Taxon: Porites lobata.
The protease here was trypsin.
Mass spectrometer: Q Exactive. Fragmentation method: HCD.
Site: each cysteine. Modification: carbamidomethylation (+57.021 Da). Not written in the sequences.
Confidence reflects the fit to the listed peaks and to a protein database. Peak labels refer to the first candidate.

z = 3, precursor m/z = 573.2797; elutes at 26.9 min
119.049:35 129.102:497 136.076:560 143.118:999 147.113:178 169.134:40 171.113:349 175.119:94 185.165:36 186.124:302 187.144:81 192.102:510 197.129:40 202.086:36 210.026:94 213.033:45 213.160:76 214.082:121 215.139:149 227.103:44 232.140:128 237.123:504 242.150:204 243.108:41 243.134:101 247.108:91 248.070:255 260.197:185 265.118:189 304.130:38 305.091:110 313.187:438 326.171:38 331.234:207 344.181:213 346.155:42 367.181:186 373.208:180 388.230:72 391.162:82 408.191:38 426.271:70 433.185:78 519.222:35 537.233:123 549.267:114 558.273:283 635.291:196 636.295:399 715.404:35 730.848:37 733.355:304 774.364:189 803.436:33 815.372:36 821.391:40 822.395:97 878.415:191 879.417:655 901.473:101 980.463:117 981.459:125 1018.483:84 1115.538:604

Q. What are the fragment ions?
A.
mz,ion
147.113,y1
408.191,y3
537.233,y4
636.295,y5
733.355,y6
367.181,y6++
1018.483,y9
1115.538,y10
558.273,y10++
730.848,y13++
774.364,y14++
171.113,b2
129.102,y1-H2O
391.162,y3-NH3
519.222,y4-H2O
549.267,y10-H2O++
143.118,a2
305.091,int SCG
326.171,int PVE
346.155,int CGK
433.185,int SCGK

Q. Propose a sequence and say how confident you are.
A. AVSCGKPPSTPVECTK
Posterior probability: 0.99
Could also be: nothing close

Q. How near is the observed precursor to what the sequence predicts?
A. Taking 573.2798 as the calculated m/z, the error equals -0.1 ppm.

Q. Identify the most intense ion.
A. m/z 143.118: a2, the first 2 residues (AV), charge 1+, minus CO.

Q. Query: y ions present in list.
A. y1, y3, y4, y5, y6, y9, y10, y13 and y14.